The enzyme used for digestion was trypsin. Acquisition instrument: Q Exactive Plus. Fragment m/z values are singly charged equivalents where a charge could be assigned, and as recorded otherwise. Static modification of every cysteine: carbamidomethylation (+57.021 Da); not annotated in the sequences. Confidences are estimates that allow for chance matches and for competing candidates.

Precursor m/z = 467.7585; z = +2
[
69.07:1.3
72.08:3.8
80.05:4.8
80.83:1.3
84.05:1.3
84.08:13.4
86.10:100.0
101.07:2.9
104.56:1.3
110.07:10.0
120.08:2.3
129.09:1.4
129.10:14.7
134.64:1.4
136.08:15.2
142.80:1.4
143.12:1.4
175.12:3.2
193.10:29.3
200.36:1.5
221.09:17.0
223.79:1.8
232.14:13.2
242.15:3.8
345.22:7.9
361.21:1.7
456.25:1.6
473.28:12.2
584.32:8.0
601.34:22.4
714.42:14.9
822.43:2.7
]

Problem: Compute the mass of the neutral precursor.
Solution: 933.502 Da, obtained as 2 × (m/z − 1.00728).

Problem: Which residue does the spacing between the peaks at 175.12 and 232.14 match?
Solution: Observed 57.02, residue mass 57.02, matched to glycine (G).

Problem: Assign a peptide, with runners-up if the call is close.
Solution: GYLQQIGR (0.99)

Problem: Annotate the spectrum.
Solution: 84.05 imm. Q-NH3 | 86.10 imm. L/I | 101.07 imm. Q | 136.08 imm. Y | 175.12 y1 | 193.10 a2 | 221.09 b2 | 232.14 y2 | 242.15 internal LQ | 345.22 y3 | 456.25 y4-NH3 | 473.28 y4 | 584.32 y5-NH3 | 601.34 y5 | 714.42 y6

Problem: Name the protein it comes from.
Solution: Multifunctional fusion protein (rpoA, A0A060HJ87), residues 1247 to 1254.

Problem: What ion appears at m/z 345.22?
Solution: For m/z 345.22, the assignment is y3: the last 3 residues (IGR), charge 1+.

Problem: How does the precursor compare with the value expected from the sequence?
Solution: With a calculated m/z of 467.7589, the error comes to -0.8 ppm.